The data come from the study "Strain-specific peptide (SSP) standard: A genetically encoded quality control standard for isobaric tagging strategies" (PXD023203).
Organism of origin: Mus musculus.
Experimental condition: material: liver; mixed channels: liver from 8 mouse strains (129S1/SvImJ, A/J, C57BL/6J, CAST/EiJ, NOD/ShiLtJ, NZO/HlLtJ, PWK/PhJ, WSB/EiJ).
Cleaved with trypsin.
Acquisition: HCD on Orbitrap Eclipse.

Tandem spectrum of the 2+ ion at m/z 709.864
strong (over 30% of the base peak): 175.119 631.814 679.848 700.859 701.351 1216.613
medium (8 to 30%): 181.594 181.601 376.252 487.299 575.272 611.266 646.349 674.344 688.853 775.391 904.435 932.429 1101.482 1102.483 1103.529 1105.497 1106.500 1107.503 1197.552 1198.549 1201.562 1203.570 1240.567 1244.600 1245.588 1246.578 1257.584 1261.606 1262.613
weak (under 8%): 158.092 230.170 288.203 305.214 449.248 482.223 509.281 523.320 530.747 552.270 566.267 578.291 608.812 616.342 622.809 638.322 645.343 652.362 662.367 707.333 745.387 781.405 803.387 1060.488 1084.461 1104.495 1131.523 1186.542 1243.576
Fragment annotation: 175.119 is y1 +R, 288.203 is y2 +L, 487.299 is y4 +QA, 616.342 is y5 +E, 745.387 is y6 +E, 376.252 is b1 +[TMTpro]-A, 523.320 is b2 +F, 674.344 is b3 +E[Cation:Na], 803.387 is b4 +E, 932.429 is b5 +E, 1060.488 is b6 +Q, 1131.523 is b7 +A, 1244.600 is b8 +L, 158.092 is y1-NH3, 646.349 is a3, 775.391 is a4, 904.435 is a5, 1103.529 is a7, 1216.613 is a8, 700.859 is prec-H2O(2+), 701.351 is prec-NH3(2+), 305.214 is intact tag, 1245.588 is b8 M+1, 1246.578 is b8 M+2
Putative peptide: [TMTpro]-AFEEEQALR with a sodium ion in place of a proton (+21.982 Da); the site is not settled (confidence 90%)
Protein match: 4-hydroxyphenylpyruvate dioxygenase (Hpd, P49429); Protein positions: 370-378; Species: Mus musculus; Neutral mass: 1417.713 Da